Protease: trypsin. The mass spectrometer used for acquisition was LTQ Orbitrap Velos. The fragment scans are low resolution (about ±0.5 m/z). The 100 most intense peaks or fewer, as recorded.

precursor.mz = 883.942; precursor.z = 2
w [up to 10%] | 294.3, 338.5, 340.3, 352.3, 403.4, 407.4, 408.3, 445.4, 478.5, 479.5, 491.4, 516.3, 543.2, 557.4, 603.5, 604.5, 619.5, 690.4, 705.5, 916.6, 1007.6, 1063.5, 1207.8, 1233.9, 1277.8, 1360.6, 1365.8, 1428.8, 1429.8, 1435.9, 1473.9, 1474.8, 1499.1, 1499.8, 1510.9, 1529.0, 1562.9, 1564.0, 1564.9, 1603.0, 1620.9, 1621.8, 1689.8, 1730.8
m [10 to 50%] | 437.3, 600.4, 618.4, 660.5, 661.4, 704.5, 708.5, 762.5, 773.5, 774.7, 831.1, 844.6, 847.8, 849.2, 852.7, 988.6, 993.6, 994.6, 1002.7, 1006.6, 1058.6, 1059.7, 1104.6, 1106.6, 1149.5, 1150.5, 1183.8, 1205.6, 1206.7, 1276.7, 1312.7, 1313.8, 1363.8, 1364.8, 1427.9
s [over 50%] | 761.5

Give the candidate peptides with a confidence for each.
GGGPADYFQLGPEALFK
Confidence: secure

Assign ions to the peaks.
761.5	y7
1149.5	y10
704.5	y6
762.5	y7+i
1002.7	y9
1006.6	b10
1150.5	y10+i
988.6	b10-H2O
600.4	b7-H2O
1312.7	y11
437.3	b6-H2O
1427.9	y12
618.4	b7
1007.6	b10+i
705.5	y6+i
1063.5	b11
1428.8	y12+i
1473.9	b15
407.4	y3
478.5	y4
1360.6	b14
1474.8	b15+i
294.3	y2
340.3	b5
1620.9	b16

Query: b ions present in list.
b5, b7, b10, b11, b14, b15 and b16.

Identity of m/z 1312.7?
The ion at m/z 1312.7 is y11, corresponding to the last 11 residues (YFQLGPEALFK), charge 1+.